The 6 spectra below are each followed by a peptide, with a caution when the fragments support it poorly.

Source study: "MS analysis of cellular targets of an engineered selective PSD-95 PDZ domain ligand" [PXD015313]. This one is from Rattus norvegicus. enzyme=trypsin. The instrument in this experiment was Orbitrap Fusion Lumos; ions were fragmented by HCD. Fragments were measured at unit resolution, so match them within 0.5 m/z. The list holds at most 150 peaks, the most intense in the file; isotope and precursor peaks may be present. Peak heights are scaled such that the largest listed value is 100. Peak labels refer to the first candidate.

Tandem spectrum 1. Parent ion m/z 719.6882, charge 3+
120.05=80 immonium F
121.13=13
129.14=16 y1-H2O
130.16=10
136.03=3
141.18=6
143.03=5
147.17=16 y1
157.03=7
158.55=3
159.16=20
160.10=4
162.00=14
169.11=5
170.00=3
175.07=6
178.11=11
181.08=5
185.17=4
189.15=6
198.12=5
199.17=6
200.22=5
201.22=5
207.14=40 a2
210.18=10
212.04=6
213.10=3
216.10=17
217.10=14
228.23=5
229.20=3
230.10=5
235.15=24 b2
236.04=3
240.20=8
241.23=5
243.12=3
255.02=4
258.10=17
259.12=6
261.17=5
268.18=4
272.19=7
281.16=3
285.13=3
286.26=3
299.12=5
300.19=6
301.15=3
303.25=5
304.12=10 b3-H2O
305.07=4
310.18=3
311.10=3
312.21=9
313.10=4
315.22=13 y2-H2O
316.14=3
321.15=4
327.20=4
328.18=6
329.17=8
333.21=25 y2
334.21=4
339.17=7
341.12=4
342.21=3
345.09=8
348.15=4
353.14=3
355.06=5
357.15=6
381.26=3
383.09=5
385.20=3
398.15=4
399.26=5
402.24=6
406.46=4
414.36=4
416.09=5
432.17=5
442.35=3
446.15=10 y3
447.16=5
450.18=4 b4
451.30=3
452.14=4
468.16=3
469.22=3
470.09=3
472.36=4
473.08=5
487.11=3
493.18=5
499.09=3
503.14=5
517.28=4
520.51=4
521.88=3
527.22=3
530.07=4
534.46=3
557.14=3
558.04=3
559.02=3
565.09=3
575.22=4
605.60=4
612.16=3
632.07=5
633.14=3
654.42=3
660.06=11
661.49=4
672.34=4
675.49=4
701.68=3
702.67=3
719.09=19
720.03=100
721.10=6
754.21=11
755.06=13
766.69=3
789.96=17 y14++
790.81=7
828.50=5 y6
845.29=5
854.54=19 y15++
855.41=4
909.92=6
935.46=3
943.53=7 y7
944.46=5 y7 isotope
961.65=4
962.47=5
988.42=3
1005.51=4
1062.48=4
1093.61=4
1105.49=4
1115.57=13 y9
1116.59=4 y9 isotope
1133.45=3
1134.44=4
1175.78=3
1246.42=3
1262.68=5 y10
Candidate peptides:
1. FSSQEAASSFGDDRLLIE[Carbamidomethyl]K - 90%
PTMs: carbamidomethylation on E18; Precursor error: +1.9 ppm; Order taken from the database: F1-S2, S3-Q4, A6-S9, G11-D12, R14-L16

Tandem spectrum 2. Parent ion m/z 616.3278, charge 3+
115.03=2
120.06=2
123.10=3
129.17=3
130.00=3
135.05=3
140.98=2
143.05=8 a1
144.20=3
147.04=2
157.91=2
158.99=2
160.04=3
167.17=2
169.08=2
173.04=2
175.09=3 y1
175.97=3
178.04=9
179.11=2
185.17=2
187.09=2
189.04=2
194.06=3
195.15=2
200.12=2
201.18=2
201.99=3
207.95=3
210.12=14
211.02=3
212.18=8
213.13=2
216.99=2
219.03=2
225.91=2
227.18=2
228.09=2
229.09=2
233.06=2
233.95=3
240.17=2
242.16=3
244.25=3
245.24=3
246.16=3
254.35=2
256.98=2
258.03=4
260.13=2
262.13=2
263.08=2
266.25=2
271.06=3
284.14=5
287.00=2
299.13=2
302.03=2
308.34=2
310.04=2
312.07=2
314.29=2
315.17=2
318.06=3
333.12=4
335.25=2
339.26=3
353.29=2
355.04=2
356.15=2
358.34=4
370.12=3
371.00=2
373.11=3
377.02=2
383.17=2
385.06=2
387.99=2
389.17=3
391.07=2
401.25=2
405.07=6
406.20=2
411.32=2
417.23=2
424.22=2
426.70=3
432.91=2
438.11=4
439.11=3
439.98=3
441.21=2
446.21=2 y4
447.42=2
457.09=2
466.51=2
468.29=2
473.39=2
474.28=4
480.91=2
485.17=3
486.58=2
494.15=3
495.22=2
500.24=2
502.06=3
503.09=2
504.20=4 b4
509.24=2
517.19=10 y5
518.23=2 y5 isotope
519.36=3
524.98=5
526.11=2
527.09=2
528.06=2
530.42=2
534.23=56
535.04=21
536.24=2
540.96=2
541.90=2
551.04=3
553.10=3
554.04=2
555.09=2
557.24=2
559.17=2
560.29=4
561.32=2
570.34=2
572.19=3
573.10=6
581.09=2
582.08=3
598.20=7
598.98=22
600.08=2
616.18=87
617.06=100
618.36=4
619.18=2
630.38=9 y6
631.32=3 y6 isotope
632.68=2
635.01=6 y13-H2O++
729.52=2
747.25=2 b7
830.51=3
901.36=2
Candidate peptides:
1. [Carbamidomethyl]-ISVM[Oxidation]GGEQAATVLATVAR - 40%

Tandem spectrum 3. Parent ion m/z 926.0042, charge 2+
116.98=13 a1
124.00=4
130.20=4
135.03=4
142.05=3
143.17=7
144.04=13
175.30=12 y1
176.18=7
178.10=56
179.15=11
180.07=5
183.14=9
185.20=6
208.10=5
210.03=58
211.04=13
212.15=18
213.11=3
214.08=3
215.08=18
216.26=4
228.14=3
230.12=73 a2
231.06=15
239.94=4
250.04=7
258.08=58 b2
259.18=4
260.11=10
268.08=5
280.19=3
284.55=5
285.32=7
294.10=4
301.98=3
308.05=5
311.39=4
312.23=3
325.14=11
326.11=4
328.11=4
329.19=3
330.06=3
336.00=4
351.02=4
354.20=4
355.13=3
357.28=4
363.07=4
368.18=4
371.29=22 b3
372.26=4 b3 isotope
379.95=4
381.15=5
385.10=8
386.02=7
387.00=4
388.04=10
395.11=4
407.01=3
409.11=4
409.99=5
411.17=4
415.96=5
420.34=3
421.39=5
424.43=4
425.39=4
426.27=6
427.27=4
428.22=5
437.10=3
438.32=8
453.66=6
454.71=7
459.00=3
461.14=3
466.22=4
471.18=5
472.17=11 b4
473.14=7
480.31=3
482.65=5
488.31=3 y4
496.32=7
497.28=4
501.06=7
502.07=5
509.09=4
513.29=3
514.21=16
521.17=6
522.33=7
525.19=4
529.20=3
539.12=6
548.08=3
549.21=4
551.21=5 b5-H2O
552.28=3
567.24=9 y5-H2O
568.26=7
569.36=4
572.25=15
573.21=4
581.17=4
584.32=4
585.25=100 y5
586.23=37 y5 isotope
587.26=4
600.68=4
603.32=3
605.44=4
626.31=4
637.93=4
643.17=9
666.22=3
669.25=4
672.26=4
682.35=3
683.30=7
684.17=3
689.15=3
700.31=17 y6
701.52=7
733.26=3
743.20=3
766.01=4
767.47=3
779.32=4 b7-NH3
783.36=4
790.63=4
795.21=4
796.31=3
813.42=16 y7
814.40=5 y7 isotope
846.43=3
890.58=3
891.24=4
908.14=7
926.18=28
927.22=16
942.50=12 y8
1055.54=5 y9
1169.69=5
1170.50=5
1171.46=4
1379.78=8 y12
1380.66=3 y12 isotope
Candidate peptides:
1. [Carbamidomethyl]-SLLTPLNLEIDPNAQR - 75%

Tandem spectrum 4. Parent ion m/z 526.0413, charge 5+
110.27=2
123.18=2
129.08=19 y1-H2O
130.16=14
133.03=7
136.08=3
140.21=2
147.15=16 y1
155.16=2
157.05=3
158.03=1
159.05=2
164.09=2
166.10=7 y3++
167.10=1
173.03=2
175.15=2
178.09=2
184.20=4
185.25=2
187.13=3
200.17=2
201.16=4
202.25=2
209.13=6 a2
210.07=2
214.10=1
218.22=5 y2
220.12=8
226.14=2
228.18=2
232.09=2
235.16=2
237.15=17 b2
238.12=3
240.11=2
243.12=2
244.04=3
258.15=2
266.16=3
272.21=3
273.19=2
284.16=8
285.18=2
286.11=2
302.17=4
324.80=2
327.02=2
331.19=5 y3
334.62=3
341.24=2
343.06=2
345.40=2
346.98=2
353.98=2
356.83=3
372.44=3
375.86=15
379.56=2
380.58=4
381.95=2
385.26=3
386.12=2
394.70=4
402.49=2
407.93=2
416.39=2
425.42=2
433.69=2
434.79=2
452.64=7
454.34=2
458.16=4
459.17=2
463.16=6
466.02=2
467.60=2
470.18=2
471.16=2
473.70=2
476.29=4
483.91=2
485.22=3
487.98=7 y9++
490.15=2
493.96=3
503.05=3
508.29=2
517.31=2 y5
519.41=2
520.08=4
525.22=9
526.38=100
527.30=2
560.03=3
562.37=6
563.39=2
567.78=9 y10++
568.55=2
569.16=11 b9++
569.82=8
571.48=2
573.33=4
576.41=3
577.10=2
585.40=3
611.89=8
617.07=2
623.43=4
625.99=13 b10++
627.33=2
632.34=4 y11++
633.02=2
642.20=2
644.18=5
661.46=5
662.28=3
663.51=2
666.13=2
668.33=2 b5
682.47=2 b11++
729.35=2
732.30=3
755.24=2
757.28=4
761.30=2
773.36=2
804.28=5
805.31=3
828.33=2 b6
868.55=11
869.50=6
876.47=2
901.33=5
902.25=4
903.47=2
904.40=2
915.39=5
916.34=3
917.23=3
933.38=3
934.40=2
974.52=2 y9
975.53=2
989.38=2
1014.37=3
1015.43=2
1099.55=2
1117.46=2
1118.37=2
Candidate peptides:
1. VHKEC[Propionamide]C[Carbamidomethyl]HGDLLEC[Carbamidomethyl]ADDRADLAK - 60%

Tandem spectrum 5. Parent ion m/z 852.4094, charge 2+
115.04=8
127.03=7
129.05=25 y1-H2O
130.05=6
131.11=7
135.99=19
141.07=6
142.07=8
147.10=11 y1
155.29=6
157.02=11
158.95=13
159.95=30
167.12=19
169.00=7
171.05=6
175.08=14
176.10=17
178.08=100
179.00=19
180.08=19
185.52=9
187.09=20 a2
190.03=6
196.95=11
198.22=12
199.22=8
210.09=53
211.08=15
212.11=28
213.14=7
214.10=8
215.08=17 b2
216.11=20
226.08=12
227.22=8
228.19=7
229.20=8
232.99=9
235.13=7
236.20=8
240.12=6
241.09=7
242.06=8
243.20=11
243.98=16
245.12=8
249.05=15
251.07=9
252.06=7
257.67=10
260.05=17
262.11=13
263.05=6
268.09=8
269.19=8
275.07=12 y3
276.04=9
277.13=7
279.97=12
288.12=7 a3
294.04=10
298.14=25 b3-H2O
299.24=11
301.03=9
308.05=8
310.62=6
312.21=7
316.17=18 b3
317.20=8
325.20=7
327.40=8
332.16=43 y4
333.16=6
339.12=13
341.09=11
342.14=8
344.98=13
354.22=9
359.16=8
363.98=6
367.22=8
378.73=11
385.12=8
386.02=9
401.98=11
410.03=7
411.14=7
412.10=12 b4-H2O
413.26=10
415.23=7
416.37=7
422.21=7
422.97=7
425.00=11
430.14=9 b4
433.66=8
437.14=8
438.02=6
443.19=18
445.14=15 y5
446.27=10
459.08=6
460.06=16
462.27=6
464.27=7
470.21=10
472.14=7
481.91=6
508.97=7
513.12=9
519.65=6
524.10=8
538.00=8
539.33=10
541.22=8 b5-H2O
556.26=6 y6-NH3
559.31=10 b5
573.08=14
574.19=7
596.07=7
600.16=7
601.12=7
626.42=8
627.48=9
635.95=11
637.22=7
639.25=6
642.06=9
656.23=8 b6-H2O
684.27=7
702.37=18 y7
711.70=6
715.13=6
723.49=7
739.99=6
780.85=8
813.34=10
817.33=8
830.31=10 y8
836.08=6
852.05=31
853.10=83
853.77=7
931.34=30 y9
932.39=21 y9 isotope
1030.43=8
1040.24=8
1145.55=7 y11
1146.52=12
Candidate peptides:
1. [Formyl]-SVTNEDVTQEQLGGAK - 65%
2. S[Formyl]VTNEDVTQEQLGGAK - 20%

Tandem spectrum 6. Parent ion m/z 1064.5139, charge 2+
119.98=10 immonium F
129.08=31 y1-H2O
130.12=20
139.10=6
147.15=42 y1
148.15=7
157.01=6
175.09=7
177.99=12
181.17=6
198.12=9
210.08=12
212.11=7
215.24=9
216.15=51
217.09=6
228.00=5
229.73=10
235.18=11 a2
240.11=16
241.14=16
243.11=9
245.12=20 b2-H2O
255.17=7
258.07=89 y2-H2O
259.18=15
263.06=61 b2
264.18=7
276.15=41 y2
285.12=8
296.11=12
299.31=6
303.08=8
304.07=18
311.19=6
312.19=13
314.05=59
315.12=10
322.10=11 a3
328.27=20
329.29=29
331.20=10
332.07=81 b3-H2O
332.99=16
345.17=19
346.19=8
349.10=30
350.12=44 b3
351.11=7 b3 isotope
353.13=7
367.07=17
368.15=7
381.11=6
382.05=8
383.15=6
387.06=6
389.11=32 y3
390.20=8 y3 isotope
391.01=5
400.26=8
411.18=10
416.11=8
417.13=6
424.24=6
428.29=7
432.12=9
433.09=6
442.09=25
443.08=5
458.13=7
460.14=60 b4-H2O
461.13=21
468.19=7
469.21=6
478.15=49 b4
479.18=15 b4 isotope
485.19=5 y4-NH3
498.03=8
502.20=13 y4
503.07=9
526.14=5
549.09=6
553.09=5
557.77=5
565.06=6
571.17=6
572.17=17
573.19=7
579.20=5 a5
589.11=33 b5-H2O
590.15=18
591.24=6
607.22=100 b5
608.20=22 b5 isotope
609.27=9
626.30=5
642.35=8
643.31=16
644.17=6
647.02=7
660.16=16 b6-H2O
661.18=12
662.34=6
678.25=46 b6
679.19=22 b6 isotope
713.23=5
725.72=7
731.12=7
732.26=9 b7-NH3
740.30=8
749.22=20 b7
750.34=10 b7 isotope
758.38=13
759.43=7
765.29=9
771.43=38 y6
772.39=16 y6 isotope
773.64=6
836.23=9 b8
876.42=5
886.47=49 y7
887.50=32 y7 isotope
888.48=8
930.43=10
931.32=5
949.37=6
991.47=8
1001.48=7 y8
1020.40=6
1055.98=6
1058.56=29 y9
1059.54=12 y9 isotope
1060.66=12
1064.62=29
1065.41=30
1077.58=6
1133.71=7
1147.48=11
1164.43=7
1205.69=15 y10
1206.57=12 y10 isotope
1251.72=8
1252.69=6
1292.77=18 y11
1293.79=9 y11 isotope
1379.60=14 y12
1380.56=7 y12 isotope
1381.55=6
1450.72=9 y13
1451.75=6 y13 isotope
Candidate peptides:
1. [Formyl]-FSSQEAASSFGDDRLLIEK - 90%
PTMs: formylation on the N-terminus; Precursor error: +0.6 ppm; Order taken from the database: F1-S2, R14-L15